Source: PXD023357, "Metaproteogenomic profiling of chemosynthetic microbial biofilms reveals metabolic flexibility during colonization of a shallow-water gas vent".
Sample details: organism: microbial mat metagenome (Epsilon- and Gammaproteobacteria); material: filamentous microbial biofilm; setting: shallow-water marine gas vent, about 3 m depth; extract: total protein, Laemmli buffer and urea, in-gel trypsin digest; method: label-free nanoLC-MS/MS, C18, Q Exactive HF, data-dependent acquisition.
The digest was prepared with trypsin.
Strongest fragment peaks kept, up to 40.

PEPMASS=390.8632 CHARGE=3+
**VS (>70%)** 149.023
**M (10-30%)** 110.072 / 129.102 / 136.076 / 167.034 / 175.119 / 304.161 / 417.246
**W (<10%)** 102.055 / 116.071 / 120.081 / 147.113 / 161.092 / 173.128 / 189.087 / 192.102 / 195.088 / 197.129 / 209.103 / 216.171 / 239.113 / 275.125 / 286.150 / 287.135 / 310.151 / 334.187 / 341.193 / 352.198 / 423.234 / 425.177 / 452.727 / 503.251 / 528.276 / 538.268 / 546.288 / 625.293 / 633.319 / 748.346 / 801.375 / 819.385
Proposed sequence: LTHAN(+0.98)SEIER
Posterior probability: 0.99
Modified residues: deamidation on N5
Calculated mass: 1169.5677 Da
Cleavages seen: 7 of 9
Precursor neutral mass: 1169.568 Da
Residues whose order the peaks leave open: L1-H3
Fragment assignments:
175.119,y1
417.246,y3
110.072,Imm-H
304.161,y2
239.113,internal TH
819.385,y7
546.288,y4
352.198,b3
102.055,Imm-E
425.177,internal THAN(+0.98)
633.319,y5
528.276,y4-18
197.129,b2-18
209.103,internal HA
423.234,b4
286.150,y2-18
748.346,y6
801.375,y7-18
334.187,b3-18
310.151,internal THA
287.135,y2-17
625.293,b6